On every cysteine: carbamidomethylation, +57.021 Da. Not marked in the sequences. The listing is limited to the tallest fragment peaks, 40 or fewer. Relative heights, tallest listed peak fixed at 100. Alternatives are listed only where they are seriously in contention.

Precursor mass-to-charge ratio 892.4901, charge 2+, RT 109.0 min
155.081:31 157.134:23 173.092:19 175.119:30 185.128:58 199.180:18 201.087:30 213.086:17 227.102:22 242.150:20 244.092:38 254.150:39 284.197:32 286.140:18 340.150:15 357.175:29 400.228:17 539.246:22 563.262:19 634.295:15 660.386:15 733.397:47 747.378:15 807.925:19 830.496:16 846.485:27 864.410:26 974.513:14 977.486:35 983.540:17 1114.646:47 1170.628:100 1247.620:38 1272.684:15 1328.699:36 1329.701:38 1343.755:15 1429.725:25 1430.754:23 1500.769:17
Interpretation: ALVATGTPVNLLAAGEMR - high
Elemental formula: C77H134N22O24S
Share of listed intensity explained: 41%
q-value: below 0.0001
Protein match: Carboxyvinyl-carboxyphosphonate phosphorylmutase (SPO1085, Q5LUG9)
Location: 191-208
Organism: Ruegeria pomeroyi
Identified fragments: 175.119 is y1; 563.262 is y5; 634.295 is y6; 747.378 is y7; 974.513 is y9; 1170.628 is y11; 1328.699 is y13; 1429.725 is y14; 1500.769 is y15; 185.128 is b2; 284.197 is b3; 157.134 is a2; 357.175 is int(TGTP); 1329.701 is y13 iso1

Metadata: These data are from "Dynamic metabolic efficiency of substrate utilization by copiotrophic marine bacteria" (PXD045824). The study covers Alteromonas macleodii and Ruegeria pomeroyi DSS-3. The enzyme used for digestion was trypsin. Instrument of acquisition: Orbitrap Fusion.